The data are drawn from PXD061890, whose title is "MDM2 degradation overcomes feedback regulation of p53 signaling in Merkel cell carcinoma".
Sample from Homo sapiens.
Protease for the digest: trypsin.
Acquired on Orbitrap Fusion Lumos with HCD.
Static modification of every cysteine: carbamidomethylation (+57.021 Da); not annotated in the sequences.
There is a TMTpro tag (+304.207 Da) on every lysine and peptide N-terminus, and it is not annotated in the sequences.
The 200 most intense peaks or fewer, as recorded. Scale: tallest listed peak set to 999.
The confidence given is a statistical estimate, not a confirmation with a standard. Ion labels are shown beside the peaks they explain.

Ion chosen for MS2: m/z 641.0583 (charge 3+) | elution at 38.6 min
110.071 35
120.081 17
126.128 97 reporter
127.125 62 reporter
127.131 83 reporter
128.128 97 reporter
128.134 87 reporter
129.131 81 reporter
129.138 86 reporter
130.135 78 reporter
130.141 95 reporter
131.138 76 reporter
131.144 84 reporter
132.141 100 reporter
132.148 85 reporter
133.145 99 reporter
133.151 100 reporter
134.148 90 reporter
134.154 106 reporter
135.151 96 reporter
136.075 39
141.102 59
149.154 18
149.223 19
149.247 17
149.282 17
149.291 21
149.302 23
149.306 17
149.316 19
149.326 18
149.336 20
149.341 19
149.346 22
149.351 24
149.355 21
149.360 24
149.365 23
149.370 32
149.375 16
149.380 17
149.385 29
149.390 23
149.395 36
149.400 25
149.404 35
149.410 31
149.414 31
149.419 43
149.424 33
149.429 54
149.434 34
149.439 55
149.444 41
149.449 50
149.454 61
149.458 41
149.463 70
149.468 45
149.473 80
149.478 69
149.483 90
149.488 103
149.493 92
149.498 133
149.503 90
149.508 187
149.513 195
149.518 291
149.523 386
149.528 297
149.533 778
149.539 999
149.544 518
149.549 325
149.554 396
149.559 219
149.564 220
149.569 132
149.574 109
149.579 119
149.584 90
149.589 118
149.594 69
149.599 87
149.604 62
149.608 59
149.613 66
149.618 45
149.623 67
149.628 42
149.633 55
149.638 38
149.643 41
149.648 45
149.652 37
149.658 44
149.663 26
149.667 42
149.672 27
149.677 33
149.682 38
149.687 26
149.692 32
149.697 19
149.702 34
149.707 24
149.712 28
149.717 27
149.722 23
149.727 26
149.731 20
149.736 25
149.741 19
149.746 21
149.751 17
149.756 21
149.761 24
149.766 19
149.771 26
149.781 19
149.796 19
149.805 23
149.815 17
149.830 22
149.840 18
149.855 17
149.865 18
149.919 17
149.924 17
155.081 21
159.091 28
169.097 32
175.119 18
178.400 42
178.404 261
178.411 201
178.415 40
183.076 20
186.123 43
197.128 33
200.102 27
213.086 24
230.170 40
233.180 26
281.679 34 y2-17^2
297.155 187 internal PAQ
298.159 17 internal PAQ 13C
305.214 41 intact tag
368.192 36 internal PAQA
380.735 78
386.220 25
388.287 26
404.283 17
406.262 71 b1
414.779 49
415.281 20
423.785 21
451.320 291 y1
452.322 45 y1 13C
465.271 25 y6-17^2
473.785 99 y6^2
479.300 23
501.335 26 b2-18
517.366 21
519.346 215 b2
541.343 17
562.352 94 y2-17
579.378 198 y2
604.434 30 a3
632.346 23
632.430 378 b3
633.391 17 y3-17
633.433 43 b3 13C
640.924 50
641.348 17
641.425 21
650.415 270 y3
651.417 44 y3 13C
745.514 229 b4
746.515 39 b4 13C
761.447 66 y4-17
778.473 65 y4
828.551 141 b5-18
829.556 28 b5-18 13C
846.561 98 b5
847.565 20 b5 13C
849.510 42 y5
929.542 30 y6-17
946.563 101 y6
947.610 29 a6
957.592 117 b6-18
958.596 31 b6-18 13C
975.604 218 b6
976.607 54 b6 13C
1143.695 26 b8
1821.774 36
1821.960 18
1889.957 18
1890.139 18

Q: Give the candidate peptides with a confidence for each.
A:
- TLILTEPAQAQK (almost certain, 99%)

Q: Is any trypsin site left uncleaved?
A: Missed cleavages: none.

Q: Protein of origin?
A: Integrator complex subunit 3 (INTS3, Q68E01), residues 95 to 106.